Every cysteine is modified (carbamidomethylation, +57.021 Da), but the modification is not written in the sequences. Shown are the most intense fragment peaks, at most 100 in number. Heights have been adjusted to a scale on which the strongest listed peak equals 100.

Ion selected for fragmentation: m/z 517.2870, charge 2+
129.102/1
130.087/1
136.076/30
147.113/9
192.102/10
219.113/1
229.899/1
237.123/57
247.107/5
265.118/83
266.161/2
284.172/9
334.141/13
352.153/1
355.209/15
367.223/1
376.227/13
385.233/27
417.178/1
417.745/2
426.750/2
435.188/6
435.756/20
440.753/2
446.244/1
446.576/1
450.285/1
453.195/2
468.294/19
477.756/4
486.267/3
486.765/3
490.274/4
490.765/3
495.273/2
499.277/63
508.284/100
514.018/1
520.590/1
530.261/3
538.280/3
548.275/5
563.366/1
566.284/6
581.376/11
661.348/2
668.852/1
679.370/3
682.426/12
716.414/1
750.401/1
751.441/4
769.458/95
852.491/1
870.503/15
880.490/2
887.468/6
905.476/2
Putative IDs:
* YTSTLIAHK - 0.99
PTMs: none | Chemical formula: C47H76N12O14 | Error: -0.9 ppm | Explained intensity: 83% | Backbone bonds with an ion: 8 of 8 | Observed mass: 1032.559 Da
Ions assigned:
m/z 129.102: y1-18
m/z 130.087: y1-17
m/z 136.076: imm. Y
m/z 147.113: y1
m/z 237.123: a2
m/z 247.107: b2-18
m/z 265.118: b2
m/z 266.161: y2-18
m/z 284.172: y2
m/z 334.141: b3-18
m/z 352.153: b3
m/z 355.209: y3
m/z 376.227: y7-18^2
m/z 385.233: y7^2
m/z 426.750: y8-18^2
m/z 435.188: b4-18
m/z 435.756: y8^2
m/z 450.285: y4-18
m/z 453.195: b4
m/z 468.294: y4
m/z 508.284: parent-18^2
m/z 548.275: b5-18
m/z 566.284: b5
m/z 581.376: y5
m/z 679.370: b6
m/z 682.426: y6
m/z 750.401: b7
m/z 751.441: y7-18
m/z 769.458: y7
m/z 852.491: y8-18
m/z 870.503: y8
m/z 887.468: b8

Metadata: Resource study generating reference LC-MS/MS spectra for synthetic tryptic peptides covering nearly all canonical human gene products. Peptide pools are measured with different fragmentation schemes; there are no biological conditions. Sample conditions: run type: standard. Frag. method: HCD. The peptides are synthetic standards.